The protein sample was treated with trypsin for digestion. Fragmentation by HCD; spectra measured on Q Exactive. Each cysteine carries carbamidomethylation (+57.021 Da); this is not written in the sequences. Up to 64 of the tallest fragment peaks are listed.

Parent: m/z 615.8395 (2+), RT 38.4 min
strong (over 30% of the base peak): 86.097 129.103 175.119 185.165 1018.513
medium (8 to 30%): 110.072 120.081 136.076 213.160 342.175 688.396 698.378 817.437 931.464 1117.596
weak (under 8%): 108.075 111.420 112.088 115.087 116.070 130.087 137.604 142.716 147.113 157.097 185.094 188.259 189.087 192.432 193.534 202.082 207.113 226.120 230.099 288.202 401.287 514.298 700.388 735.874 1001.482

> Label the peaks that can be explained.
175.12 -> y1+, 288.20 -> y2+, 401.29 -> y3+, 688.40 -> y6+, 817.44 -> y7+, 1018.51 -> y9+, 1117.60 -> y10+, 213.16 -> b2+, 1001.48 -> y9-NH3+, 185.17 -> a2+, 202.08 -> internal SN, 86.10 -> immonium L/I, 112.09 -> immonium R-NH3

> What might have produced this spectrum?
IVSNESAEIIR
Estimated confidence: very high, 99%

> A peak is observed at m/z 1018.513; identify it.
m/z 1018.513 represents y9+, namely the last 9 residues (SNESAEIIR), charge 1+.

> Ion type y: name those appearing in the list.
y1, y2, y3, y6, y7, y9 and y10.

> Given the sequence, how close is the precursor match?
Error +2.3 ppm vs. calculated m/z 615.8381.